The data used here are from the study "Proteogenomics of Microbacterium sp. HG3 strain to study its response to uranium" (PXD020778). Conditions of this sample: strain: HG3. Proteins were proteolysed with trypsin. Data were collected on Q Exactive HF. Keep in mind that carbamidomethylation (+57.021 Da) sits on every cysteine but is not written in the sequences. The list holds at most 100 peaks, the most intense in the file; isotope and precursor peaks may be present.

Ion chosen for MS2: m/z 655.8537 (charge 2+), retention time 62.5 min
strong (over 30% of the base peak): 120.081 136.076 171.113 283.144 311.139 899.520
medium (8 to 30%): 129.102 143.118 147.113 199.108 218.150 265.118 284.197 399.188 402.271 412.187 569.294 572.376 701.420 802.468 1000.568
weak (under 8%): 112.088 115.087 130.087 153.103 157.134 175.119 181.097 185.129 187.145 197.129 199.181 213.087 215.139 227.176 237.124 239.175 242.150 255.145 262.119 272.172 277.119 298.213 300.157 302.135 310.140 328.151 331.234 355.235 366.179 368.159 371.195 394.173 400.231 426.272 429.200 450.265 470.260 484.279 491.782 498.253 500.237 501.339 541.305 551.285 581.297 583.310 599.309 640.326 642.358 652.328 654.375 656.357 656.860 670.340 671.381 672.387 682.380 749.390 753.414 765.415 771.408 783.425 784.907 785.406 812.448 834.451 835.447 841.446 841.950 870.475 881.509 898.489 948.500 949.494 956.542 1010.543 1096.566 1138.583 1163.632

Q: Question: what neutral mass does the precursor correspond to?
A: 1309.693 Da, obtained as 2 × (m/z − 1.00728).

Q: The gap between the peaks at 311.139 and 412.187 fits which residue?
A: Here the gap is 101.048, a match for threonine (T) with its residue mass of 101.048.

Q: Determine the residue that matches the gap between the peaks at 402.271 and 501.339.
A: Gap: 99.068 | Match: valine (V) | Residue mass: 99.068

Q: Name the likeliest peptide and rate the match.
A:
  FYTPTEAVALAK 99%

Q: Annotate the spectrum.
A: F immonium at 120.08, y1-H2O at 129.10, y1-NH3 at 130.09, Y immonium at 136.08, internal AV-CO at 143.12, y1 at 147.11, internal AL-CO at 157.13, internal AV at 171.11, internal TP-H2O at 181.10, internal AL at 185.13, internal TP at 199.11, y2 at 218.15, internal YT-CO at 237.12, internal AVA at 242.15, internal YT at 265.12, a2 at 283.14, internal VAL at 284.20, internal TPT at 300.16, internal TEA at 302.14, internal PTE-H2O at 310.14, b2 at 311.14, internal PTE at 328.15, y3 at 331.23, internal AVAL at 355.24, internal EAVA at 371.20, b3-H2O at 394.17, internal PTEA at 399.19, y4 at 402.27, b3 at 412.19, internal TPTE at 429.20, y9^2 at 450.27, y10-H2O^2 at 491.78, internal PTEAV at 498.25, y5 at 501.34, internal PTEAVA at 569.29, y6 at 572.38, y7 at 701.42, y8 at 802.47, y9-H2O at 881.51, y9 at 899.52, y10 at 1000.57, y11 at 1163.63

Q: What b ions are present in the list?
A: b2 and b3.